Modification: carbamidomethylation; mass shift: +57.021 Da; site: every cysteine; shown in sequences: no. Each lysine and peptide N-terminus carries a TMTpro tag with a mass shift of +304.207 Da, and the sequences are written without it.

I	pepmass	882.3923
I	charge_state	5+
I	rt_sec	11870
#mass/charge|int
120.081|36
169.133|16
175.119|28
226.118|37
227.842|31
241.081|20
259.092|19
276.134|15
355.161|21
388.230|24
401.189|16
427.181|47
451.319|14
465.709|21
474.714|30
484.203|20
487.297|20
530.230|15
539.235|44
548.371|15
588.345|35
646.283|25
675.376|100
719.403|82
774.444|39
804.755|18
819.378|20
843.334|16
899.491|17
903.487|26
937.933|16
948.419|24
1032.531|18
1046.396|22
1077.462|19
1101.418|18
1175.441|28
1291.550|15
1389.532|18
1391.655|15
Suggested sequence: ENDS[+79.9663]SEEVDVFQGSSPVDDIPQEETEEEEVSTVNVR
How sure: 75%
Could also be: ENDSS[+79.9663]EEVDVFQGSSPVDDIPQEETEEEEVSTVNVR - 15%
The peaks do not settle the modification site.
Explained peaks (top candidate): 675.376 (y6); 427.181 (PVDD internal); 774.444 (y7); 226.118 (PQ internal); 120.081 (immonium F); 588.345 (y5); 175.119 (y1); 1175.441 (b7); 903.487 (y8); 388.230 (y3); 948.419 (b6-H3PO4); 1046.396 (b6); 355.161 (PQE internal); 484.203 (PQEE internal); 241.081 (EE-H2O internal); 487.297 (y4); 819.378 (b5-H3PO4); 259.092 (EE internal); 1077.462 (b7-H3PO4); 1389.532 (b9); 1032.531 (y9); 937.933 (y16^2); 1391.655 (y12); 1291.550 (b9-H3PO4); 276.134 (FQ internal)

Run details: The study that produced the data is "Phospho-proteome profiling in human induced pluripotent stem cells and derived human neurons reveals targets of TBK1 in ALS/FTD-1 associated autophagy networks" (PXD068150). The sample is from Homo sapiens. Sample details: method: TMTpro 18-plex, Orbitrap HCD MS2. Digestion protease: trypsin. Fragmentation: HCD.